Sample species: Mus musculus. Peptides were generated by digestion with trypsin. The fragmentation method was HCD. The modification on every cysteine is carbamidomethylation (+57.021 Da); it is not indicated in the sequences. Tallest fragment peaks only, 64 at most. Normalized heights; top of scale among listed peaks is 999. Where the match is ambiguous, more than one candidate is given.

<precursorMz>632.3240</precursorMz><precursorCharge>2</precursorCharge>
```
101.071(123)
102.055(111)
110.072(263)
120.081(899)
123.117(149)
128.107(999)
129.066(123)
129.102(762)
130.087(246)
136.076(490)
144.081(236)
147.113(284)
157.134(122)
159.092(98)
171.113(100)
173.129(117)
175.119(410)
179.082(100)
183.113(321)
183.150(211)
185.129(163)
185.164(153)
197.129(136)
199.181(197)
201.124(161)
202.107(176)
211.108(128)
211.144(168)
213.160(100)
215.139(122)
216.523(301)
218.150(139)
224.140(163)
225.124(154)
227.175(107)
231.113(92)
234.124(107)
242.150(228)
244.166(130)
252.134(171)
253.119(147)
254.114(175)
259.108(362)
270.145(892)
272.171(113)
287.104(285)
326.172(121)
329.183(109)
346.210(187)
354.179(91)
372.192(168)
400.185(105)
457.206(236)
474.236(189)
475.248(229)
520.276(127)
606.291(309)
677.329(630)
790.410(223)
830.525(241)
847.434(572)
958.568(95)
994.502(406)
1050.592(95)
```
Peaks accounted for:
* 147.11 = y1+ +K
* 218.15 = y2+ +A
* 346.21 = y3+ +Q
* 475.25 = y4+ +E
* 606.29 = y5+ +M
* 677.33 = y6+ +A
* 790.41 = y7+ +L
* 847.43 = y8+ +G
* 994.50 = y9+ +F
* 270.15 = b2+ +(ac)-LN
* 474.24 = b4+ +FG
* 129.10 = y1-H2O+
* 130.09 = y1-NH3+
* 201.12 = y2-NH3+
* 329.18 = y3-NH3+
* 252.13 = b2-H2O+
* 253.12 = b2-NH3+
* 400.19 = b3-NH3+
* 457.21 = b4-NH3+
* 128.11 = a1+
* 242.15 = a2+
* 157.13 = internal LA-CO
* 171.11 = internal GL
* 185.13 = internal LA
* 101.07 = immonium Q
* 102.06 = immonium E
* 120.08 = immonium F
Best candidate: (ac)-LNFGLAMEQAK (toss-up, 60%)